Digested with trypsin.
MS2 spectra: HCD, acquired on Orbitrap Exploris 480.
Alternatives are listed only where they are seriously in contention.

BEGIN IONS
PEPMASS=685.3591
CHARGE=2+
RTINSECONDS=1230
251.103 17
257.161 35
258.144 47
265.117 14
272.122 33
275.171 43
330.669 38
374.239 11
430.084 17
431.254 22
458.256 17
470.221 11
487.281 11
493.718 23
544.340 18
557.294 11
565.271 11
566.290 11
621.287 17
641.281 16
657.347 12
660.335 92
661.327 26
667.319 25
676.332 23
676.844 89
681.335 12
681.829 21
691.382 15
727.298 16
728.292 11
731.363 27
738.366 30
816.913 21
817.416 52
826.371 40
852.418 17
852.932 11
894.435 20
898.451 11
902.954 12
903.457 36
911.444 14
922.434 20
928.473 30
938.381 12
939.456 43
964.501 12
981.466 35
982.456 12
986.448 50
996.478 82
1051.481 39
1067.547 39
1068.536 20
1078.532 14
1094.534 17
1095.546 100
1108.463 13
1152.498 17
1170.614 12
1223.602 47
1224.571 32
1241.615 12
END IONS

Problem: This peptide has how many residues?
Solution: It has 11 residues.

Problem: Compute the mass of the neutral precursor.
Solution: The value is 1368.704 Da, the product of (m/z − 1.00728) and 2.

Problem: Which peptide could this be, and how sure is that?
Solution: RDYYEVLGVQK
How sure: 0.99
Other contenders: -

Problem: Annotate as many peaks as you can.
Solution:
mz,ion
275.17,y2 +QK
374.24,y3 +V
544.34,y5 +LG
727.30,b5
826.37,b6 +V
939.46,b7 +L
996.48,b8 +G
1095.55,b9 +V
1223.60,b10 +Q
257.16,y2-H2O
258.14,y2-NH3
922.43,b7-NH3
1067.55,a9
676.84,prec-NH3²⁺
Apparently also in the isolation window: VPPPKNEPVLSYAPGTTER, 3+, precursor 684.70. Ions: y6 660.34, y7 731.36, y8 894.44, y9 981.47